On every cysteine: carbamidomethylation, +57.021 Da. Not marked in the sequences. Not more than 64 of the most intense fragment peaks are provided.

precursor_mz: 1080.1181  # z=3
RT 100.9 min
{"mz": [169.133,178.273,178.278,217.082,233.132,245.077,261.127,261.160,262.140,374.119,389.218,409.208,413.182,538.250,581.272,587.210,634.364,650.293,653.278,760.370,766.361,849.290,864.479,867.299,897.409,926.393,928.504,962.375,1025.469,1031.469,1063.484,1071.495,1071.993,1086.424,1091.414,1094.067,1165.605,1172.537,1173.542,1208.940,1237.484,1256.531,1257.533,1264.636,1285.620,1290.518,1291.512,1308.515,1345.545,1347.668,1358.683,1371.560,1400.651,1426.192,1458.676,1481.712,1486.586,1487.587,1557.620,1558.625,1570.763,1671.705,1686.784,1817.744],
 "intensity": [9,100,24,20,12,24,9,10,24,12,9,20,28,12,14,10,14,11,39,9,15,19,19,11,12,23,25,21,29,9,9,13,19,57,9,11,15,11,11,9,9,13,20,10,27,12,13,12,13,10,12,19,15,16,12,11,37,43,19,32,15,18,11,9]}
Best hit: DEEGGDYTIEAGALM(+15.99)LADN(+0.98)GICCIDEFDK
Conf.: very high, 98%
Mods: oxidation on M15 and deamidation on N19
Elemental formula: C134H204N32O55S3
Theoretical neutral mass: 3237.3312 Da
Matched intensity: 47%
Protein match: DNA replication licensing factor MCM6 (MCM6, P53091)
Protein positions: 615-643
Species: Saccharomyces cerevisiae
Measured neutral mass: 3237.332 Da
Residues the ladder does not order: D1-E2, G4-T8, I9-G12, M15-L16, G20-I21, D28-K29
Peaks accounted for: y2 (262.140), y3 (409.208), y4 (538.250), y5 (653.278), y6 (766.361), y7 (926.393), y8 (1086.424), y10 (1256.531), y11 (1371.560), y12 (1486.586), y13 (1557.620), y15 (1817.744), b2 (245.077), b3 (374.119), b8 (867.299), b12 (1237.484), b13 (1308.515), b8-H2O (849.290), b9-H2O (962.375), b10-H2O (1091.414), b13-H2O (1290.518), a2 (217.082), y10 iso1 (1257.533), b13-H2O iso1 (1291.512), y12 iso1 (1487.587), y13 iso1 (1558.625)

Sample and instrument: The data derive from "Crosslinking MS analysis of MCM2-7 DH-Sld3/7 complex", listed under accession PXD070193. organism=Saccharomyces cerevisiae. Recorded for this sample: run type: fraction series; material: purified MCM2-7 double hexamer-Sld3/Sld7 protein complex; treatment: BS3 crosslinking; dose: 5 mM BS3; extract: tryptic peptides, size exclusion enriched crosslinked peptides; fraction: SEC fraction 7. Proteolysis was carried out with trypsin. Spectra were acquired on Orbitrap Fusion Lumos.